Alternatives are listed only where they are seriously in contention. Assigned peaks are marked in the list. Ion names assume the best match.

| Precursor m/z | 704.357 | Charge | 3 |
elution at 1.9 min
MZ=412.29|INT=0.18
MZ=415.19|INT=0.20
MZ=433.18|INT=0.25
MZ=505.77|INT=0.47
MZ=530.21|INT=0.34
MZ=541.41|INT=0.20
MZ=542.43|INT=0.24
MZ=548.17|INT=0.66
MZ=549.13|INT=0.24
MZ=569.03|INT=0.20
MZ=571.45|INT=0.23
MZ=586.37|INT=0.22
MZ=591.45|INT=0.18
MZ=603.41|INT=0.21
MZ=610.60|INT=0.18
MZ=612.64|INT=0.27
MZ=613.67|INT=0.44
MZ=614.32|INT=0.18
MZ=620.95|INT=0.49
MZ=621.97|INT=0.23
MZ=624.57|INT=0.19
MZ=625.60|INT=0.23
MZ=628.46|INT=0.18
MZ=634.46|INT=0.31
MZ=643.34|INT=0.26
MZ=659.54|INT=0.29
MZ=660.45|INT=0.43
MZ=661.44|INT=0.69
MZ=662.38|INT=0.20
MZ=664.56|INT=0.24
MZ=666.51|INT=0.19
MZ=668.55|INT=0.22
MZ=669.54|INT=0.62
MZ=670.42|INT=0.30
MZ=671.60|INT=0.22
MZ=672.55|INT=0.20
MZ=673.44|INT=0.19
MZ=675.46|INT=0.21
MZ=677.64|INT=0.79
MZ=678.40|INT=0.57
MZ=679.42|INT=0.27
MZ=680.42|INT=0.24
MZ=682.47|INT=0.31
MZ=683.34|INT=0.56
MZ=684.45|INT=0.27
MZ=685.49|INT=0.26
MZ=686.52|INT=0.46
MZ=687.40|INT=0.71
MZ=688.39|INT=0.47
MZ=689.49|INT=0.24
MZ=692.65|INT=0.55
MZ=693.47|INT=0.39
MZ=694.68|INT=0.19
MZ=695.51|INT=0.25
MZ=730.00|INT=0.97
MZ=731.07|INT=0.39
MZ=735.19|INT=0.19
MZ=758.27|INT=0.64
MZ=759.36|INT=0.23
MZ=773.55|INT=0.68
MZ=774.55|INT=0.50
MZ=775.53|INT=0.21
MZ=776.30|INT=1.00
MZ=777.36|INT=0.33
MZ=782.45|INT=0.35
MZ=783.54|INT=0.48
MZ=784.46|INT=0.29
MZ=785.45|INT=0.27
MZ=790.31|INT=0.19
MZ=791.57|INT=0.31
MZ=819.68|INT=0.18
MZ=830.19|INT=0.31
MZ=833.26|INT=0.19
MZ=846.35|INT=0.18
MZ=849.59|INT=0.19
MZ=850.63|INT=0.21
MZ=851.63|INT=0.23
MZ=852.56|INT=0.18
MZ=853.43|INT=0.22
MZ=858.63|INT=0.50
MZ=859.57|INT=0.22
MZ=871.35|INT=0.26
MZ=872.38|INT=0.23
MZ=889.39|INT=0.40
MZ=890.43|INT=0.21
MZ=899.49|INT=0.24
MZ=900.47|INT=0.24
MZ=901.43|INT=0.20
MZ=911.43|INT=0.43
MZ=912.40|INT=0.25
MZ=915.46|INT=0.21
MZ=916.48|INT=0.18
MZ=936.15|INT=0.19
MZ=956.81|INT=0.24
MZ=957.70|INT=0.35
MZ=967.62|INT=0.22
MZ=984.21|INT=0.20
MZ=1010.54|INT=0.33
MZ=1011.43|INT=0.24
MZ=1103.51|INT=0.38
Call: not identified
Observed mass: 2110.049 Da

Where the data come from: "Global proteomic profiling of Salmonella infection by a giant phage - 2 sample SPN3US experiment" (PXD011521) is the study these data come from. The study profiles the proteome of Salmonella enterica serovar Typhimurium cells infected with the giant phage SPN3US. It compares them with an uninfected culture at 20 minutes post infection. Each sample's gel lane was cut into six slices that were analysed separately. Digestion enzyme: trypsin. Measured on LTQ Orbitrap Velos. MS2 resolution: low (0.5 m/z tolerance).